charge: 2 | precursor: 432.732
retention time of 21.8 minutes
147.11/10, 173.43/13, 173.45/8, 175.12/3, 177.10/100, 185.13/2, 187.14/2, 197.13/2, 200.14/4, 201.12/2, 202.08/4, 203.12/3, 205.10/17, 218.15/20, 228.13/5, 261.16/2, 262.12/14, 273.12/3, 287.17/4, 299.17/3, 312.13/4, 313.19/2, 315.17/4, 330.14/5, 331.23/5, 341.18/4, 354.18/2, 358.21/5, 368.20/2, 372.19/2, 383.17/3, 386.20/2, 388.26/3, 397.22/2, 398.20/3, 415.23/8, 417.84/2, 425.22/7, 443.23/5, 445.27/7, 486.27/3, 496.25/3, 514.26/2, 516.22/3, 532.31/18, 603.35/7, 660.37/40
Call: GFGASGGLAK
Reliability: firm
Modifications: none | Formula: C38H61N11O12 | Explained intensity: 72% | Backbone bonds with an ion: 8 of 9 | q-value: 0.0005 | From protein: Iron-dependent hydrogenase (CD630_08940, Q18A86) | Residues: 392-401 | Species: Clostridioides difficile | Observed mass: 863.449 Da | Residues whose order the peaks leave open: G1-F2
Assignments:
147.11 → y(1)
218.15 → y(2)
331.23 → y(3)
388.26 → y(4)
445.27 → y(5)
532.31 → y(6)
603.35 → y(7)
660.37 → y(8)
205.10 → b(2)
262.12 → b(3)
200.14 → y(2)-H2O
201.12 → y(2)-NH3
516.22 → b(7)-H2O
177.10 → a(2)
185.13 → int. LA
202.08 → int. SGG
228.13 → int. GGL
273.12 → int. GASG
299.17 → int. GGLA
315.17 → int. SGGL

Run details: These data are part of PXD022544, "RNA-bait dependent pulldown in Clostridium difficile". Taxonomy: Clostridioides difficile 630. Recorded for this sample: strain: 630; material: cell lysate; extract: RNA-bait pull-down eluate (streptavidin beads). Proteins were subjected to digestion with trypsin. Instrument used: Orbitrap Fusion. Fragmentation used: HCD.